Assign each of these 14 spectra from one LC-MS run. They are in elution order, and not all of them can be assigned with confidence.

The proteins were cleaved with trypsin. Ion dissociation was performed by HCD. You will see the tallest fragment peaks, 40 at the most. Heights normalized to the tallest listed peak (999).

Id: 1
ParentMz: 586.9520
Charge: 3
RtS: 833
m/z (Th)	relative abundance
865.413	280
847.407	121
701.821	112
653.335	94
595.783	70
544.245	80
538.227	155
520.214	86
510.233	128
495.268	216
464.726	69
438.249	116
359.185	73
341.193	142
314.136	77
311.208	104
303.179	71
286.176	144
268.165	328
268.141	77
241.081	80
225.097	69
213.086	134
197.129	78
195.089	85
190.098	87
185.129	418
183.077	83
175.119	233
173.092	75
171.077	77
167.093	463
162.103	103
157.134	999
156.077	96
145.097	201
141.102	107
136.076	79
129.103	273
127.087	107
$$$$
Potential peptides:
1. ALTAPDTSHPN(+0.98)GTPNHK: 90%
Molecular formula: C74H115N23O27 | Calculated mass: 1757.8333 Da
Ions assigned: y(1)-H2O+ 129.10; int. TA-CO 145.10; a(2)+ 157.13; int. TA 173.09; b(2)+ 185.13; int. PD 213.09; int. SH 225.10; b(3)-H2O+ 268.17; b(3)+ 286.18; int. PDT 314.14; y(4)+ 495.27; int. PDTSH 538.23; y(11)++ 595.78; y(6)+ 653.34; y(13)++ 701.82; y(8)-H2O+ 847.41; y(8)+ 865.41

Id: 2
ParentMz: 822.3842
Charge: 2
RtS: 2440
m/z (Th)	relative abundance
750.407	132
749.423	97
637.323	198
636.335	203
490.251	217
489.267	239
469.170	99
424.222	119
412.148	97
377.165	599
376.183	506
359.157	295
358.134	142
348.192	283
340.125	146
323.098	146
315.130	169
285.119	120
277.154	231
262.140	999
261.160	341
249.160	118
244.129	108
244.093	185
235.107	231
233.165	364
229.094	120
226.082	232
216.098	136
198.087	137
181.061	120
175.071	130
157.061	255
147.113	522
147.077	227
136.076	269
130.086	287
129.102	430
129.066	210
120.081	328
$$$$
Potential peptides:
1. SSQN(+0.98)NEAYLFINDK: 40%
2. SSQNNEAYLFIN(+0.98)DK: 30%
3. SSQNN(+0.98)EAYLFINDK: 25%
Ions assigned (best match): immonium F 120.08; y(1)-H2O+ 129.10; y(1)-NH3+ 130.09; immonium Y 136.08; a(2)+ 147.08; y(1)+ 147.11; b(2)-H2O+ 157.06; b(2)+ 175.07; int. SQ-H2O 198.09; int. SQ 216.10; int. LF-CO 233.17; int. AY 235.11; int. QN(+0.98) 244.09; y(2)-H2O+ 244.13; int. YL-CO 249.16; int. LF 261.16; y(2)+ 262.14; int. YL 277.15; b(3)-H2O+ 285.12; int. NEA 315.13; int. AYL 348.19; int. QN(+0.98)N 358.13; y(3)-NH3+ 359.16; y(3)+ 376.18; int. YLF 424.22; y(4)+ 489.27; y(5)+ 636.34; y(6)+ 749.42

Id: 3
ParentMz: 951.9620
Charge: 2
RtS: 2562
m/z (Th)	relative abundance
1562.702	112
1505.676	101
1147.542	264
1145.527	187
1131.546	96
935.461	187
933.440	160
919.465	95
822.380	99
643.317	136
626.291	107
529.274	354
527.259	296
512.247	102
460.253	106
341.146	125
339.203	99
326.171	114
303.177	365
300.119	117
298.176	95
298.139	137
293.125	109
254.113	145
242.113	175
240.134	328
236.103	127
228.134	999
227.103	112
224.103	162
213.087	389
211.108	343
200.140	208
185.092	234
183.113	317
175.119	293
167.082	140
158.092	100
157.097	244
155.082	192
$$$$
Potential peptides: no reliable match

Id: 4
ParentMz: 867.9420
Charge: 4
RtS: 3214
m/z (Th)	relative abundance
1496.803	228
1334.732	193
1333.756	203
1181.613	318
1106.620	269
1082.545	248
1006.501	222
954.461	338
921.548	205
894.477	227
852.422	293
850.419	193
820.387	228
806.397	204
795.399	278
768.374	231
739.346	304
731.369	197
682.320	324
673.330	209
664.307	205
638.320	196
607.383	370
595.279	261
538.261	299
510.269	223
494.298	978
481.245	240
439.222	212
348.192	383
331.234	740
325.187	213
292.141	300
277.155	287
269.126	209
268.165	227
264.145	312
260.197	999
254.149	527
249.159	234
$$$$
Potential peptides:
1. LSAEHGSLHK(+100.02)NAM(+15.99)FVPHYNLNANSIIYALK: 35%
Ions assigned: int. IY-CO 249.16; b(3)-H2O+ 254.15; y(2)+ 260.20; int. IY 277.16; y(3)+ 331.23; int. IYA 348.19; y(4)+ 494.30; a(5)+ 510.27; b(5)+ 538.26; b(6)+ 595.28; y(5)+ 607.38; b(7)-H2O+ 664.31; b(12)++ 673.33; b(7)+ 682.32; b(8)+ 795.40; b(14)++ 820.39; y(8)+ 921.55; y(10)+ 1106.62; y(12)+ 1333.76; y(13)+ 1496.80

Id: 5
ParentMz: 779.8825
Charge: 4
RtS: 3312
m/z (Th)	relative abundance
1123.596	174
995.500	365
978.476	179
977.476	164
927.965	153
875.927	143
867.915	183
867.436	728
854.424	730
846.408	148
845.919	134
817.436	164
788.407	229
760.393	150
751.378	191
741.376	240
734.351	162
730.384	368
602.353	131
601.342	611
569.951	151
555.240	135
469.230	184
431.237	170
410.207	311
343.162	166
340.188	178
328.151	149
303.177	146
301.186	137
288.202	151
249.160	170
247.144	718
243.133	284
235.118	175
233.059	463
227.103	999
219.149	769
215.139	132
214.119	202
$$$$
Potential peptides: no confident match

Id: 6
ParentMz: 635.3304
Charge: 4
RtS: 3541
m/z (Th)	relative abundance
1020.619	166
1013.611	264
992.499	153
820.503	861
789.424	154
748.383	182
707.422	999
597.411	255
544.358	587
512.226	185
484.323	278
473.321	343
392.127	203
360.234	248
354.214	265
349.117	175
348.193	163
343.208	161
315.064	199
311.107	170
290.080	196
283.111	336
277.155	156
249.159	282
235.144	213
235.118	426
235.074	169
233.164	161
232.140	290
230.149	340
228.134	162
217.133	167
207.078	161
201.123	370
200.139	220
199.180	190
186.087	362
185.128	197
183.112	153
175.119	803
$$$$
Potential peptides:
1. N(+0.98)TMFVPHYNLNANSIIYALKGR selected as M+1: 30%
2. NTMFVPHYNLNAN(+0.98)SIIYALKGR selected as M+1: 20%
3. NTMFVPHYNLN(+0.98)ANSIIYALKGR selected as M+1: 20%
4. NTMFVPHYN(+0.98)LNANSIIYALKGR selected as M+1: 20%
Ions assigned (best match): y(1)+ 175.12; int. SI-H2O 183.11; int. AL 185.13; int. NA 186.09; int. NL-CO 200.14; int. SI 201.12; int. NL 228.13; y(2)+ 232.14; int. PH 235.12; int. IY-CO 249.16; int. IY 277.16; y(3)-NH3+ 343.21; int. IYA 348.19; y(6)++ 354.21; y(3)+ 360.23; y(4)+ 473.32; int. PHYN 512.23; y(5)+ 544.36; y(6)+ 707.42; y(7)+ 820.50; y(9)+ 1020.62

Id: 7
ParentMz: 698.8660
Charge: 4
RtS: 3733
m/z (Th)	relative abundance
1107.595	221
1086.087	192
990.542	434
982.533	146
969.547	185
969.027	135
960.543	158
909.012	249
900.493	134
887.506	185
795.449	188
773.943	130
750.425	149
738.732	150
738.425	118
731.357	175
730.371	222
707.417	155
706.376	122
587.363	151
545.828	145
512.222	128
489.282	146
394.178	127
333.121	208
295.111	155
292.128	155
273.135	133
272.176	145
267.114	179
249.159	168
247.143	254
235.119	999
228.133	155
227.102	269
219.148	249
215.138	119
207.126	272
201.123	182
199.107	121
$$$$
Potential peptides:
1. NAM(+15.99)FVPHYNLNANSIIYALK(+43.01)GRAR: 20%
2. NAM(+15.99)FVPHYNLNANSILYALK(+43.01)GRAR: 20%
Ions assigned (best match): y(7)+++ 272.18; b(3)+ 333.12; int. M(+15.99)FV 394.18; y(8)++ 489.28; int. PHYN 512.22; y(9)++ 545.83; y(18)+++ 706.38; y(13)++ 738.43; y(19)+++ 738.73; y(14)++ 795.45; y(16)-NH3++ 900.49; y(16)++ 909.01; y(8)-NH3+ 960.54; y(17)++ 990.54; y(19)++ 1107.60

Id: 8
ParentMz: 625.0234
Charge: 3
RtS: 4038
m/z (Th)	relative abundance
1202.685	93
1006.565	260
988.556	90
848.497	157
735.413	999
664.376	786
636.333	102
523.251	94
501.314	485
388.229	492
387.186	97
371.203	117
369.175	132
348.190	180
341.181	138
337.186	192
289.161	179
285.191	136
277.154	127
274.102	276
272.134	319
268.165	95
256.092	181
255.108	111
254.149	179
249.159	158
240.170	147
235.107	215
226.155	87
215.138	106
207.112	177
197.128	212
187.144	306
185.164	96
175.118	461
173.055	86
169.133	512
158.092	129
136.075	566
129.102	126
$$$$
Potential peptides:
1. GDTIK(+43.01)LPVGTIAYLVNR: 90%
Molecular formula: C84H141N23O25 | Calculated mass: 1872.0469 Da
Ions assigned: immonium Y 136.08; y(1)-NH3+ 158.09; int. PV-CO 169.13; b(2)+ 173.06; y(1)+ 175.12; int. TI-CO 187.14; int. PV 197.13; int. AY-CO 207.11; int. TI 215.14; int. AY 235.11; int. YL-CO 249.16; int. PVG 254.15; b(3)-H2O+ 256.09; y(2)-NH3+ 272.13; b(3)+ 274.10; int. YL 277.15; int. IK(+43.01) 285.19; y(2)+ 289.16; int. IAY 348.19; b(4)-H2O+ 369.18; y(3)-NH3+ 371.20; b(4)+ 387.19; y(3)+ 388.23; y(4)+ 501.31; y(5)+ 664.38; y(6)+ 735.41; y(7)+ 848.50; y(9)-H2O+ 988.56; y(9)+ 1006.57; y(11)+ 1202.69

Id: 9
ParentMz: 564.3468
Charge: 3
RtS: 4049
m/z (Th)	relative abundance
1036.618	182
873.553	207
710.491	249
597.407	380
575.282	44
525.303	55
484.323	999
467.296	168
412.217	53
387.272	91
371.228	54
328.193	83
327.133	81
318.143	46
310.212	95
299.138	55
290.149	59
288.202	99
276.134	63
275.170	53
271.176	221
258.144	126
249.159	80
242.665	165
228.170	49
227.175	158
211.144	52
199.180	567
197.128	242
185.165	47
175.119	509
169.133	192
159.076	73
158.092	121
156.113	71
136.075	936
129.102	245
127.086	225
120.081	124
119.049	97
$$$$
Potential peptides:
1. LITGVK(+43.01)YYILPVIR: 90%
Molecular formula: C82H135N19O19 | Calculated mass: 1690.0182 Da
Ions assigned: immonium Y 136.08; y(1)-NH3+ 158.09; int. TG 159.08; int. PV-CO 169.13; y(1)+ 175.12; int. PV 197.13; a(2)+ 199.18; int. LP 211.14; b(2)+ 227.18; y(4)++ 242.67; int. TGV 258.14; y(2)-NH3+ 271.18; y(2)+ 288.20; int. YY-CO 299.14; b(3)-H2O+ 310.21; int. YY 327.13; int. ITGV 371.23; y(3)+ 387.27; y(4)-NH3+ 467.30; y(4)+ 484.32; y(5)+ 597.41; y(6)+ 710.49; y(7)+ 873.55; y(8)+ 1036.62

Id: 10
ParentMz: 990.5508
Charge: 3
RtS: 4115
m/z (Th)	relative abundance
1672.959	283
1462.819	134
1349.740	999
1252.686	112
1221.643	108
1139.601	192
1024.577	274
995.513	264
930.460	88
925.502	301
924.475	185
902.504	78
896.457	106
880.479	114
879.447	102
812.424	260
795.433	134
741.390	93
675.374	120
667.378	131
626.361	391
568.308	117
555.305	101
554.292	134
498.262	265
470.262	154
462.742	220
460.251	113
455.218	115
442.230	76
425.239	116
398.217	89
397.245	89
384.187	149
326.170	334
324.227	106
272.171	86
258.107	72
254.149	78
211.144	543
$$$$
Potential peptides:
1. VPTNAALQEALSTPILPLDVLADRPPEK selected as M+1: 95%
Molecular formula: C133H222N34O42 | Calculated mass: 2967.6281 Da
Ions assigned: int. PI 211.14; int. QE 258.11; int. PIL 324.23; int. PLD 326.17; int. PTNA 384.19; int. PLDV 425.24; int. ALQE 442.23; y(4)+ 470.26; b(6)+ 554.29; int. PTNAAL 568.31; y(5)+ 626.36; b(7)+ 667.38; y(12)++ 675.37; y(6)+ 741.39; b(8)+ 795.43; y(7)+ 812.42; b(9)+ 924.48; y(8)+ 925.50; b(10)+ 995.51; y(9)+ 1024.58; y(10)+ 1139.60; y(11)+ 1252.69; y(12)+ 1349.74; y(13)+ 1462.82; y(15)+ 1672.96

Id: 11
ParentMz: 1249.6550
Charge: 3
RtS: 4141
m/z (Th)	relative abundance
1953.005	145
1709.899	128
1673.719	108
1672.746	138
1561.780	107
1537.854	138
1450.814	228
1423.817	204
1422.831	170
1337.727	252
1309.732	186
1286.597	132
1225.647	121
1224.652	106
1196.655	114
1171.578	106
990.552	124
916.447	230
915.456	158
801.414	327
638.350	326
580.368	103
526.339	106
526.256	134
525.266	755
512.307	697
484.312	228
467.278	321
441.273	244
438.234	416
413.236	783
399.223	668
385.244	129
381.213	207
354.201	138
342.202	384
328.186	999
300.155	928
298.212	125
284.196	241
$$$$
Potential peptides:
1. VLDLAIPVNRPGQLQSFLLSGNQN(+0.98)QQNYLSGFSK: 70%
Ions assigned: int. LAI 298.21; int. DLA 300.16; b(3)+ 328.19; int. LDL 342.20; y(3)+ 381.21; int. LDLA 413.24; y(4)+ 438.23; b(4)+ 441.27; a(5)+ 484.31; b(5)+ 512.31; y(5)+ 525.27; y(6)+ 638.35; y(7)+ 801.41; y(8)+ 915.46; y(10)+ 1171.58; y(11)+ 1286.60; y(28)++ 1561.78; y(15)+ 1672.75

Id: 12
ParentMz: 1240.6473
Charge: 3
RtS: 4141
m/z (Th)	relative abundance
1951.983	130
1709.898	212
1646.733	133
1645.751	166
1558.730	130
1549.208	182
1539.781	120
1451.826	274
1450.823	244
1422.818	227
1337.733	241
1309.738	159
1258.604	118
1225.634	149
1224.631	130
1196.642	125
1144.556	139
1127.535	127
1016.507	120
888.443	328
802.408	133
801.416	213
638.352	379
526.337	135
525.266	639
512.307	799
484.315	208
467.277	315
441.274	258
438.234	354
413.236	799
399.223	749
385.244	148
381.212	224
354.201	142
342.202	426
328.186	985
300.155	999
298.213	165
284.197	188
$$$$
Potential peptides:
1. VLDLAIPVNRPGQLQSFLLSGN(+0.98)QNQQSYLSGFSK: 50%
2. VLDLAIPVNRPGQLQSFLLSGNQ(+0.98)NQQSYLSGFSK: 35%
Ions assigned (best match): int. LAI 298.21; int. DLA 300.16; b(3)+ 328.19; int. LDL 342.20; y(3)+ 381.21; int. LDLA 413.24; y(4)+ 438.23; b(4)+ 441.27; a(5)+ 484.32; b(5)+ 512.31; y(5)+ 525.27; y(6)+ 638.35; y(7)+ 801.42; y(8)+ 888.44; y(9)+ 1016.51; y(10)-NH3+ 1127.54; y(10)+ 1144.56; y(11)+ 1258.60; y(28)-NH3++ 1539.78; y(14)+ 1558.73; y(15)+ 1645.75

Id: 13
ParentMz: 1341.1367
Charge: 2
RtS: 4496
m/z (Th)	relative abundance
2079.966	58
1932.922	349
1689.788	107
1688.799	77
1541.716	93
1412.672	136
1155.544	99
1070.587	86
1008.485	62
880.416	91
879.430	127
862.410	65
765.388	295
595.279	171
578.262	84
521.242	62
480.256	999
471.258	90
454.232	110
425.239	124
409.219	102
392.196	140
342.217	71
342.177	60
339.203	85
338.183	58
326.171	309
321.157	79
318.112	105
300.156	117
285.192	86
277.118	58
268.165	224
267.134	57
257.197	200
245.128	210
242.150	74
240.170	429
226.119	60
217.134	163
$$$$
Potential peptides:
1. (+43.01)-KIADMFPFFEGTVFENGIDAAYR: 80%
2. K(+43.01)IADMFPFFEGTVFENGIDAAYR: 5%
Ions assigned (best match): int. FP-CO 217.13; int. FP 245.13; a(2)+ 257.20; b(2)-NH3+ 268.17; int. FE 277.12; b(2)+ 285.19; int. IAD 300.16; int. ADM 318.11; y(2)-NH3+ 321.16; y(2)+ 338.18; b(3)-NH3+ 339.20; y(3)-NH3+ 392.20; y(3)+ 409.22; b(4)-NH3+ 454.23; b(4)+ 471.26; y(4)+ 480.26; int. PFFE 521.24; y(5)-NH3+ 578.26; y(5)+ 595.28; y(7)+ 765.39; y(8)-NH3+ 862.41; y(8)+ 879.43; y(9)+ 1008.49; y(10)+ 1155.54; y(13)+ 1412.67; y(14)+ 1541.72; y(15)+ 1688.80; y(15)+ 13C 1689.79; y(17)+ 1932.92; y(18)+ 2079.97

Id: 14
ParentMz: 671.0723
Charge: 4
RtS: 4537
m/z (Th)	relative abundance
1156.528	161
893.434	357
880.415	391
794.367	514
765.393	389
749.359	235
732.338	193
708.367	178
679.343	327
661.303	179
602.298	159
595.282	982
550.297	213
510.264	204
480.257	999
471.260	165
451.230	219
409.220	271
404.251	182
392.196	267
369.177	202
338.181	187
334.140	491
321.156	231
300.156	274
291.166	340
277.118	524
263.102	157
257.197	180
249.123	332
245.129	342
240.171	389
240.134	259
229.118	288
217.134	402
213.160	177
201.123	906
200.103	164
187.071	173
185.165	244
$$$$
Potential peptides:
1. K(+43.01)IADMFPFFEGTVFENGIDAAYR: 30%
2. (+43.01)-KIADMFPFFEGTVFENGIDAAYR: 10%
Ions assigned (best match): a(2)+ 257.20; int. IAD 300.16; y(2)-NH3+ 321.16; int. FEG 334.14; y(2)+ 338.18; y(3)-NH3+ 392.20; y(3)+ 409.22; b(4)+ 471.26; y(4)+ 480.26; y(5)+ 595.28; b(5)+ 602.30; y(6)+ 708.37; b(6)-NH3+ 732.34; b(6)+ 749.36; y(7)+ 765.39